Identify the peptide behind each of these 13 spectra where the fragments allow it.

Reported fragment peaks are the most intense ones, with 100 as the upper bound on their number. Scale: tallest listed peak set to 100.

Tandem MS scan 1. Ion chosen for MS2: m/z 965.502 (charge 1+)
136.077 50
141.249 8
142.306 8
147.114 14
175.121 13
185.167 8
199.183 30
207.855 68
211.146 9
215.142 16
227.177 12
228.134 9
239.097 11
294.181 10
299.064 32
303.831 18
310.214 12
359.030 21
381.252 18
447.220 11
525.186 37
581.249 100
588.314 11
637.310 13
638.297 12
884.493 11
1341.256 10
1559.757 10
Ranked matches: unidentified

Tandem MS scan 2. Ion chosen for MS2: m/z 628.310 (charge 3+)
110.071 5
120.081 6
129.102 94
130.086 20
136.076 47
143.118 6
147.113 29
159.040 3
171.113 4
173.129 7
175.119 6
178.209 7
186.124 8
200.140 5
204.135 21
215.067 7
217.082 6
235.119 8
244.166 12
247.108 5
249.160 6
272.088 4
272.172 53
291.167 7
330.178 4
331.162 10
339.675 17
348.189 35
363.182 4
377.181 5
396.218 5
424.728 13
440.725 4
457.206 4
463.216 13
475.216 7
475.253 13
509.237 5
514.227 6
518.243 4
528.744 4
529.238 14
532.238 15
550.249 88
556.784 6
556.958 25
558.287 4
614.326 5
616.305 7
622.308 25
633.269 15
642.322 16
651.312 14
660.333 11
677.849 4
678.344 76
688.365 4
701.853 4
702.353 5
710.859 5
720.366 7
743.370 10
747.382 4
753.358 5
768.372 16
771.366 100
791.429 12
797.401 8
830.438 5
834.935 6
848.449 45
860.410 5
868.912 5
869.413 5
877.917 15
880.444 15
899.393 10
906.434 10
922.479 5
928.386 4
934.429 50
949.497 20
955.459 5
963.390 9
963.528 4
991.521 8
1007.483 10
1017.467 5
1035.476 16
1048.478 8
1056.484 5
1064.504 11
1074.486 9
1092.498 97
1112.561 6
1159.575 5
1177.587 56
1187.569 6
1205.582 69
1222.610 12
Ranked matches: no peptide assigned

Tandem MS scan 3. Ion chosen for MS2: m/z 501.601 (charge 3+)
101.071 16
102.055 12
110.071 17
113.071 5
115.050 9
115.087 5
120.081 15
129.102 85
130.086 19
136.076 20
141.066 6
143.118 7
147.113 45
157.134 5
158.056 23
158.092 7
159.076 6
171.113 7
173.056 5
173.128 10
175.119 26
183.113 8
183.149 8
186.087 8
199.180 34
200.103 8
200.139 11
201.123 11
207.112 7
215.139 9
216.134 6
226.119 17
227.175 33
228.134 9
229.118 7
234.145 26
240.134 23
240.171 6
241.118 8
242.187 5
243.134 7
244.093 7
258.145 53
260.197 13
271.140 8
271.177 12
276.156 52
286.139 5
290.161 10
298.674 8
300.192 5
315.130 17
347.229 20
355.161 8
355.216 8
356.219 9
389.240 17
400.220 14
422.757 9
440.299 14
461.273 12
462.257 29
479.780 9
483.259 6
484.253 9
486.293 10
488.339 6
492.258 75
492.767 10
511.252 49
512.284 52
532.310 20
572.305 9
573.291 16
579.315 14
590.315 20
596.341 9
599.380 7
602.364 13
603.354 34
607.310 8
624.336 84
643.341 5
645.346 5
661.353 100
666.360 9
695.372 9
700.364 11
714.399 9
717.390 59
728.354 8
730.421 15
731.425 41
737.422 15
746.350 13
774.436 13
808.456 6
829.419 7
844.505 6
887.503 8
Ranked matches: unknown

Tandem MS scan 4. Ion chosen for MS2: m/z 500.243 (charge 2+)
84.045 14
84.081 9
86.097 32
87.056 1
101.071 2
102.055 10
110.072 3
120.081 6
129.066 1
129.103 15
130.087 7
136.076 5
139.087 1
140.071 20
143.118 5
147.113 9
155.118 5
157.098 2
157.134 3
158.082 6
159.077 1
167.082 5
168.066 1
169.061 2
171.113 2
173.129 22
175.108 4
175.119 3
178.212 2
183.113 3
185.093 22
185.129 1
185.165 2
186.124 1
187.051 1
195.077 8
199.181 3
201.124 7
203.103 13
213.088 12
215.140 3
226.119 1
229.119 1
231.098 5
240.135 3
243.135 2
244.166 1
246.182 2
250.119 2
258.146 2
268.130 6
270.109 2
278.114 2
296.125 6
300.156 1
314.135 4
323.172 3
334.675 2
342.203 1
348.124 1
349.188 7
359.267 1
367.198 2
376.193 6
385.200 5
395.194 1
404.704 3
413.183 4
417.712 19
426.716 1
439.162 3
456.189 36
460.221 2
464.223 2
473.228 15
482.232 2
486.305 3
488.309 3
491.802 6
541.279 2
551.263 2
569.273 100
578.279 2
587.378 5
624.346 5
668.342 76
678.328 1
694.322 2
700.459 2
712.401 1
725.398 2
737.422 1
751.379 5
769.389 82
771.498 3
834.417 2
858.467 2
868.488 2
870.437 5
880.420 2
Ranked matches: {"TETT[Phospho]IRAK": "80%", "TET[Phospho]TIRAK": "15%"}
These differ only in where the modification sits.
Peak annotations, taking the likeliest candidate: 769.39 (y6); 668.34 (y5); 86.10 (Imm-L/I); 129.10 (y1-18); 84.05 (Imm-E-18); 203.10 (a2); 213.09 (b2-18); 102.06 (Imm-E); 147.11 (y1); 84.08 (Imm-K-17); 201.12 (y2-17); 130.09 (y1-17); 376.19 (y6-18(2+)); 385.20 (y6(2+)); 231.10 (b2); 751.38 (y6-18); 314.14 (b3-18); 334.68 (y5(2+)); 880.42 (y7-18); 244.17 (y4(2+))

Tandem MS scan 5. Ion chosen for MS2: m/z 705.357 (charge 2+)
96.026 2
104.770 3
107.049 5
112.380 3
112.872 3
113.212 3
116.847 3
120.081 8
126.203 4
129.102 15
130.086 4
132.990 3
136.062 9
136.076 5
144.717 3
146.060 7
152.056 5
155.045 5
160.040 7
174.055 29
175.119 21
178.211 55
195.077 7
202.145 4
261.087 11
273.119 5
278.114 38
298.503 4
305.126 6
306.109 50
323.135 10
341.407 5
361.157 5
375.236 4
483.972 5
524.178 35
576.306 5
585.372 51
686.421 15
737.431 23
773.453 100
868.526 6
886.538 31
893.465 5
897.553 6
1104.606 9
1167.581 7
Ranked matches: unassigned

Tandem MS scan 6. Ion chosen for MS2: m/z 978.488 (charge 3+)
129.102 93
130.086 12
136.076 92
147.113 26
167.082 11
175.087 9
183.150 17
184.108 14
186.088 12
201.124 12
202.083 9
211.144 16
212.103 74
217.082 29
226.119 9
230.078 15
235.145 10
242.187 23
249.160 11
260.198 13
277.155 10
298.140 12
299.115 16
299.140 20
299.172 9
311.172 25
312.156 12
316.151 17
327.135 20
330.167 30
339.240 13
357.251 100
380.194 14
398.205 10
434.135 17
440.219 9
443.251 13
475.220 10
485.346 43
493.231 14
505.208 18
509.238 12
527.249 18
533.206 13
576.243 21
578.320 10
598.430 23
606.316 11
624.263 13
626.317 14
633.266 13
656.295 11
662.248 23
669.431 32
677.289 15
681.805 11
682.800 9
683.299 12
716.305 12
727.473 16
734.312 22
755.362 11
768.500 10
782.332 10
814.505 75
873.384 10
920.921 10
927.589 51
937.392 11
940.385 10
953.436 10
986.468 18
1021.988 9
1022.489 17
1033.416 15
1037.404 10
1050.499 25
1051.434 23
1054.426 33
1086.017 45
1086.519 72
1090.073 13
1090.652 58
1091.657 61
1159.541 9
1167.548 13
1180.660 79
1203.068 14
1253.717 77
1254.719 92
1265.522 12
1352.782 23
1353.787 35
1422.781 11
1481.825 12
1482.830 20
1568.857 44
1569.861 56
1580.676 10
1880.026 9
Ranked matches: {"NDKWT[Phospho]GWSPNVSEVYYLSELKPIK": "60%", "NDKWTGWS[Phospho]PNVSEVYYLSELKPIK": "35%"}
These differ only in where the modification sits.
Peak annotations, taking the likeliest candidate: 357.25 (y3); 129.10 (y1-18); 136.08 (Imm-Y); 1254.72 (y10+i); 1253.72 (y10); 814.51 (y7); 1091.66 (y9+i); 1090.65 (y9); 1569.86 (y13+i); 927.59 (y8); 1568.86 (y13); 485.35 (y4); 1353.79 (y11+i); 330.17 (internal LSE); 147.11 (y1); 311.17 (internal PNV); 242.19 (y2-18); 1352.78 (y11); 598.43 (y5); 299.14 (internal SPN); 1482.83 (y12+i); 527.25 (internal YYLS); 316.15 (internal VSE); 727.47 (y6); 230.08 (b2); 626.32 (internal PNVSEV); 493.23 (internal YLSE); 260.20 (y2); 339.24 (y3-18); 443.25 (internal LSEL); 1481.83 (y12); 298.14 (internal VSE-18); 130.09 (y1-17); 312.16 (internal LSE-18); 398.21 (internal SPNV); 202.08 (a2); 440.22 (internal YYL)

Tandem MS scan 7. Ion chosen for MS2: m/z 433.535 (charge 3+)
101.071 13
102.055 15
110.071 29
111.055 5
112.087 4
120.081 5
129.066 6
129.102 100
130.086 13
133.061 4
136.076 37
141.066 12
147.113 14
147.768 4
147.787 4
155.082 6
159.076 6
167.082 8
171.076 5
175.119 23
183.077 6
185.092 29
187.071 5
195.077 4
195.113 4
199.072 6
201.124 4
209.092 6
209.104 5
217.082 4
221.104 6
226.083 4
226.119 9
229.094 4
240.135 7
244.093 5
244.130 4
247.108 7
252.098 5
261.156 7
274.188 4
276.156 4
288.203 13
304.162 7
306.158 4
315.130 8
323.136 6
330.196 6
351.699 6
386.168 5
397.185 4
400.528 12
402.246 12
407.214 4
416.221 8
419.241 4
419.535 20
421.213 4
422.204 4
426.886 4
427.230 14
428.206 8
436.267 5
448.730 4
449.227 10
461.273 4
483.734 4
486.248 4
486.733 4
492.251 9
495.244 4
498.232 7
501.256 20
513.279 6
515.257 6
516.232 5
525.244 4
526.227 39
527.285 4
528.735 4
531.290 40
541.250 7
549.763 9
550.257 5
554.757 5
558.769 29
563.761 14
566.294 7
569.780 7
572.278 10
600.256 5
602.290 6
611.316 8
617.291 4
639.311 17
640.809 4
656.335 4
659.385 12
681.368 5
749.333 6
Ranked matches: no reliable match

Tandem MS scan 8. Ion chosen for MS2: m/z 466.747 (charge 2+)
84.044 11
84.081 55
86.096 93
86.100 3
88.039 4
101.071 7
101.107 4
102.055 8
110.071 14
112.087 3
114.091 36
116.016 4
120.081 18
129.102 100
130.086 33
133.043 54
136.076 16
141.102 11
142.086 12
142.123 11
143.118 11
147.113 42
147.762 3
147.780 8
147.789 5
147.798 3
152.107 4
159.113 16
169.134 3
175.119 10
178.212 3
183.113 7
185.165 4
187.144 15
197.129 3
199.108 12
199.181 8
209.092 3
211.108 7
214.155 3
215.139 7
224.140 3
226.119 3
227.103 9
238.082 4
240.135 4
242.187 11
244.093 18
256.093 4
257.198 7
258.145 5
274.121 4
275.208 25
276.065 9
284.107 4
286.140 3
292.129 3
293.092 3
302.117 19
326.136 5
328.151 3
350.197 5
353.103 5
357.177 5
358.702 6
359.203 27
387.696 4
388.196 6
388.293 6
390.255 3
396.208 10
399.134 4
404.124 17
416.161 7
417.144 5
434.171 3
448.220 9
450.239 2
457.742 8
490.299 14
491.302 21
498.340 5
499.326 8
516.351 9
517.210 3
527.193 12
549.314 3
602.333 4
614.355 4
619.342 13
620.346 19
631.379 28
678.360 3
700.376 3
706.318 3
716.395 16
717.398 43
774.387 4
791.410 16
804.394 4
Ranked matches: {"IS[Phospho]TYLKK": "80%", "ISTY[Phospho]LKK": "10%", "IST[Phospho]YLKK": "5%"}
These differ only in where the modification sits.
Peak annotations, taking the likeliest candidate: 129.10 (y1-18); 86.10 (Imm-L/I); 84.08 (Imm-K-17); 147.11 (y1); 130.09 (y1-17); 275.21 (y2); 136.08 (Imm-Y); 527.19 (b4-18); 457.74 (parent-18(2+)); 257.20 (y2-18); 183.11 (b2-98); 388.29 (y3); 101.11 (Imm-K)

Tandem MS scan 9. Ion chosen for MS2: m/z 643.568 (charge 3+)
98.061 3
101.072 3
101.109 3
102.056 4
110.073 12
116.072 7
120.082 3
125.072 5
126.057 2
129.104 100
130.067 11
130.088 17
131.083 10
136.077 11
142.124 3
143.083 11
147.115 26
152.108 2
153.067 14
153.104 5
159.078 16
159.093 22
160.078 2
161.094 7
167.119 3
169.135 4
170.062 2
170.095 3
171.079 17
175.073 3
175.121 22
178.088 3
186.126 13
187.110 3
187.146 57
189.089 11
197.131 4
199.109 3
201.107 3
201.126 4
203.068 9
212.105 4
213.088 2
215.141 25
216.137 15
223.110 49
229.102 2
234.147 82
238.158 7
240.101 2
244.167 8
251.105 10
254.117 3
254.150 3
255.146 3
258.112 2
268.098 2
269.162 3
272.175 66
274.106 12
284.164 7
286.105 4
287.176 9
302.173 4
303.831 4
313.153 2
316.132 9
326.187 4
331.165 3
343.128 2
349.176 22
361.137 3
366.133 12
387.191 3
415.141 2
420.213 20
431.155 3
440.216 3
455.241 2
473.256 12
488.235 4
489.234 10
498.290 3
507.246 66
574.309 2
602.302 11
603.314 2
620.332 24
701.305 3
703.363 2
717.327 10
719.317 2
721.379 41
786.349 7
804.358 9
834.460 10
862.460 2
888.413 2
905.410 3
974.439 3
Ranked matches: none found

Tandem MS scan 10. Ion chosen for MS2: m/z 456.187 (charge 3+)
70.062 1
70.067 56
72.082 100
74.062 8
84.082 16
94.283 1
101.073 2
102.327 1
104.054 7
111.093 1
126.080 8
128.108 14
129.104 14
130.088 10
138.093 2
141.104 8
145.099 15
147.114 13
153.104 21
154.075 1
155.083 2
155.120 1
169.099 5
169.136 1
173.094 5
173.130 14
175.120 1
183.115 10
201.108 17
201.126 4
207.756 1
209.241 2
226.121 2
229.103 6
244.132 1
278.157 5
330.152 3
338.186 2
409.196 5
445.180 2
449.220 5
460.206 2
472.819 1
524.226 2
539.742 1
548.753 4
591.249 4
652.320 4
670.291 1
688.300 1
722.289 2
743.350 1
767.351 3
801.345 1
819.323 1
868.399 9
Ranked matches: not identified

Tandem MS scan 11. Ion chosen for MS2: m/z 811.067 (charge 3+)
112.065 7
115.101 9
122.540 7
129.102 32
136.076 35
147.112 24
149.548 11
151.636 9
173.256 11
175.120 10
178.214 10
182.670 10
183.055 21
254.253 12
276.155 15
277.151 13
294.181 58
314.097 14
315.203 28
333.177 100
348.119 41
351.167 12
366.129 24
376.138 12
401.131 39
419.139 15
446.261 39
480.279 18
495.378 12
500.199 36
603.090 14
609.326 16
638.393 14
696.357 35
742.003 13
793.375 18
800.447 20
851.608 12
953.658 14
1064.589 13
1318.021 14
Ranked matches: no confident match

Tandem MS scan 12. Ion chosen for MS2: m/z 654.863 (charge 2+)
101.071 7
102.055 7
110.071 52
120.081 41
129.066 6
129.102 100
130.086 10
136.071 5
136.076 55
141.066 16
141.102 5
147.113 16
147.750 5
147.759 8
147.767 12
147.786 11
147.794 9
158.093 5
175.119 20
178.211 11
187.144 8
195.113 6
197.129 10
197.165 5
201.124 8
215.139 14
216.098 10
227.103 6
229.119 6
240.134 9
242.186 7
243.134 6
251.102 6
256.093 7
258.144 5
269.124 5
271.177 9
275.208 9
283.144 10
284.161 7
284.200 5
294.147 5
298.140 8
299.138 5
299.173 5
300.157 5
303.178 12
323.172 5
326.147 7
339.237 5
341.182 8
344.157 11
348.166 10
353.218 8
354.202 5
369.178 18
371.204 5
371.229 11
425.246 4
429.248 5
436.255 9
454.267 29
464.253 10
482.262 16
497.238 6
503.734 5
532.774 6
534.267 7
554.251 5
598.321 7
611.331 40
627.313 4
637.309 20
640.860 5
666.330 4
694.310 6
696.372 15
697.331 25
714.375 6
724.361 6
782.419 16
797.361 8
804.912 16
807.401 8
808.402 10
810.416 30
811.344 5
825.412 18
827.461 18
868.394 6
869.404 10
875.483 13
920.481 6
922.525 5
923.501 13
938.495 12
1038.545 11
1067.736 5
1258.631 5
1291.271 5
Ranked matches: unidentified

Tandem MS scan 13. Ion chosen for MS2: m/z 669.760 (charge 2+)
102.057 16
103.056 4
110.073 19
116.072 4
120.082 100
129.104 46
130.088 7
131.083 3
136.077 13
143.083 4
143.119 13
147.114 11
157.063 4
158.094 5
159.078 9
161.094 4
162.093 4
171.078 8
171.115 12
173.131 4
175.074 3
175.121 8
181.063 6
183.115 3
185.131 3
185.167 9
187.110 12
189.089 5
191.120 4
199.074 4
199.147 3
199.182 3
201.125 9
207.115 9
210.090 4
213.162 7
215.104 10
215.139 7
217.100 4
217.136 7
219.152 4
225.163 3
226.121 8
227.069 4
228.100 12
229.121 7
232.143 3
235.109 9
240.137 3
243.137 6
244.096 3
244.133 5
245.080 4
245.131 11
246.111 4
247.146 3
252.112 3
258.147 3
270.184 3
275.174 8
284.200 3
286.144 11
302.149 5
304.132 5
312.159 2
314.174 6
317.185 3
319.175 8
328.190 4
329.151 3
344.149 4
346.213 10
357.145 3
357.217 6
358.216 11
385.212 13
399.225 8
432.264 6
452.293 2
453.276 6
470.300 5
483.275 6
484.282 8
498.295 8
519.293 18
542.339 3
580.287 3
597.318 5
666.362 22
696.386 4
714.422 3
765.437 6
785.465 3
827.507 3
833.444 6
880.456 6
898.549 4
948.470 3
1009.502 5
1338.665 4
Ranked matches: {"KN[Deamidated]FKFY[Phospho]DS[Phospho]K with an M+1 precursor": "95%"}
Peak annotations: 120.08 (Imm-F); 129.10 (y1-18); 666.36 (b5); 519.29 (b4); 136.08 (Imm-Y); 147.11 (y1); 226.12 (b2-18); 130.09 (y1-17); 244.13 (b2)

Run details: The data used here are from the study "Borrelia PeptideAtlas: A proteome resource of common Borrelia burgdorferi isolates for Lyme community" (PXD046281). Biological source: Borreliella burgdorferi.